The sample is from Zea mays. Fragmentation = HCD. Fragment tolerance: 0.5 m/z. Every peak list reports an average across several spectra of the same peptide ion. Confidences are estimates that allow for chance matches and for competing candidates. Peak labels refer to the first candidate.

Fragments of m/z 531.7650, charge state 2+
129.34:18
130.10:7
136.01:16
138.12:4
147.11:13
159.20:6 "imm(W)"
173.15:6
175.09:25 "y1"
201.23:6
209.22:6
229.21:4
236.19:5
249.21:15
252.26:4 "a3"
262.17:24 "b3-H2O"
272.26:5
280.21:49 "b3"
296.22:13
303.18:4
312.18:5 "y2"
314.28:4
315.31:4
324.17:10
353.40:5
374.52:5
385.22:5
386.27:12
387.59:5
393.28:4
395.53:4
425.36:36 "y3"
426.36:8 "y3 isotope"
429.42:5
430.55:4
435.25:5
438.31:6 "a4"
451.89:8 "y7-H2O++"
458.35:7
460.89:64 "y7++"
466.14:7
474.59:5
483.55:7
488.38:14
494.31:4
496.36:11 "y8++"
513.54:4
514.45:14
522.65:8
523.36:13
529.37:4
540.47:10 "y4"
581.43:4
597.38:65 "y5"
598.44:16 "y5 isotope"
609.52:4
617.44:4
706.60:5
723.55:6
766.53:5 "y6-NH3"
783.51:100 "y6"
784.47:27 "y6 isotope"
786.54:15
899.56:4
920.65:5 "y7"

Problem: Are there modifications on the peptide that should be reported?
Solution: No, none to report.

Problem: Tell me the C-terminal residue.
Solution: It is arginine (R).

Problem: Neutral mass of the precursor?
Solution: 1061.515 Da. Working: subtract the proton mass 1.00728 from the m/z, then multiply by 2.

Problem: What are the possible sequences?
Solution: AAHWGDLHR - near certain

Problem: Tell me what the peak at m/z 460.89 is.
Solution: What appears at m/z 460.89 is y7++, namely the last 7 residues (HWGDLHR), charge 2+.

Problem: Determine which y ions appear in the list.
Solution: y1, y2, y3, y4, y5, y6, y7 and y8.